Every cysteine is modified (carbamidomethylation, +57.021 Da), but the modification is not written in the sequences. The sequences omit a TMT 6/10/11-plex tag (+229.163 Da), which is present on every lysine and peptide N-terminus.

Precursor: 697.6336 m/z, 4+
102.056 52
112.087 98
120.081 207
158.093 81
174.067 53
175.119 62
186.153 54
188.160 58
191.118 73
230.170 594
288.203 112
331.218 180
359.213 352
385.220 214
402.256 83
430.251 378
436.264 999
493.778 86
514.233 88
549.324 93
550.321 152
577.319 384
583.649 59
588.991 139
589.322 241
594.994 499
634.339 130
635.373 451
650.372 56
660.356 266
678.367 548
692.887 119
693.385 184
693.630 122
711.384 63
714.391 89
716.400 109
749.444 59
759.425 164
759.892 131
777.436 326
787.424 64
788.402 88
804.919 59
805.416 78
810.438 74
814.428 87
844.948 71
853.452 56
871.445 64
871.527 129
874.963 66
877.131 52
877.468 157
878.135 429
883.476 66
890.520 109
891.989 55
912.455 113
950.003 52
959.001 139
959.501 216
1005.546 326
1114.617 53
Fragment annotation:
102.056 Imm-E
112.087 Imm-R-NH3
120.081 Imm-F
158.093 y1-NH3+
175.119 y1+
230.170 whole tag
288.203 y2+
331.218 a1+
359.213 b1+
385.220 y3+
402.256 a2+
430.251 b2+
436.264 y5++
493.778 y6++
549.324 a3+
550.321 y7++
577.319 b3+
594.994 y13+++
635.373 y9++
650.372 a4+
660.356 b4-H2O+
678.367 b4+
692.887 y10++
693.385 y10++ M+1
749.444 a5+
759.425 b5-H2O+
759.892 b11++
777.436 b5+
788.402 b12++
810.438 y19+++
844.948 b13++
871.527 y5+
883.476 y13-NH3++
890.520 b6+
891.989 y13++
950.003 b15-H2O++
959.001 b15++
959.501 b15++ M+1
1005.546 b7+
Match: EAFTVIDQNRDGIIDKED(-18.01)LR (0.90)
Mods: dehydration on D18 | Chemical formula: C116[13C]8H201N31[15N]2O39 | Calculated monoisotopic mass: 2786.4969 Da | Share of listed intensity explained: 76% | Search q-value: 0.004 | Order not shown by the fragments: Q8-R10, K16-E17

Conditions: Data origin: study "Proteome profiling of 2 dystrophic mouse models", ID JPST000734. Sample origin: Mus musculus. Peptides were generated by digestion with trypsin. Setup: Q Exactive, HCD.